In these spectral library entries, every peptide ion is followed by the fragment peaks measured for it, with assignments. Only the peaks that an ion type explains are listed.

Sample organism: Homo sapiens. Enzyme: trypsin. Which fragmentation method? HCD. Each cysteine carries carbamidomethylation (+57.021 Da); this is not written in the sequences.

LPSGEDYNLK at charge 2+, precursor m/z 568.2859
129.102 31 (y1-18)
130.086 10 (y1-17)
136.076 59 (Imm-Y)
147.113 23 (y1)
157.097 10 (int. PS-28)
183.149 19 (a2)
185.092 15 (int. PS)
211.144 11 (b2)
260.197 7 (y2)
486.184 7 (int. PSGED)
511.743 100 (y9^2)
537.303 12 (y4)
652.329 9 (y5)
838.395 23 (y7)
925.424 57 (y8)
1022.477 15 (y9)
Confidence: firm, 99%